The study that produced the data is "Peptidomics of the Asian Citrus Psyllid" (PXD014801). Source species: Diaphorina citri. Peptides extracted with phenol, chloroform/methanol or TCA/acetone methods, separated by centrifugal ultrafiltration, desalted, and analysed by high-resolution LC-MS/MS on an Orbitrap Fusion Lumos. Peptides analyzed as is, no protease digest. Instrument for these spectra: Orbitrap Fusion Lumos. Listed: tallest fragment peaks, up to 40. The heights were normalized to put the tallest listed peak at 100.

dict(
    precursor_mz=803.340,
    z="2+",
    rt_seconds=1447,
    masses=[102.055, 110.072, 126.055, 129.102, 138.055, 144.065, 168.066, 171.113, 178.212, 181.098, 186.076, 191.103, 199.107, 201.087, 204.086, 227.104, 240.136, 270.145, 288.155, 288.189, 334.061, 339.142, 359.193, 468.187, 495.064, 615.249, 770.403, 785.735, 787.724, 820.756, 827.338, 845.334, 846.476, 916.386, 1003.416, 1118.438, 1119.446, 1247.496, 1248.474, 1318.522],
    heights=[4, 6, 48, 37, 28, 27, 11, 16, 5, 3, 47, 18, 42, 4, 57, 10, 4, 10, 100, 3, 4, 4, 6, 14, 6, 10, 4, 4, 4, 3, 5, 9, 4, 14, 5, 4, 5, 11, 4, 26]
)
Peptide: NSHEFTEASDEAPTA
Confidence: near certain, 99%
Other possibilities: none
PTMs: none | Formula: C66H96N18O29 | Calculated mass: 1604.6591 Da | Explained intensity: 40% | Bond coverage: 10 of 14 | Organism: Diaphorina citri | Stretches of unproven order: N1-H3, T6-E7, T14-A15
Fragment ions: 191.103 is y2, 288.155 is y3, 359.193 is y4, 339.142 is b3, 468.187 is b4, 615.249 is b5, 845.334 is b7, 916.386 is b8, 1003.416 is b9, 1118.438 is b10, 1247.496 is b11, 1318.522 is b12, 270.145 is y3-18, 827.338 is b7-18, 102.055 is imm E, 110.072 is imm H, 1119.446 is b10 isotope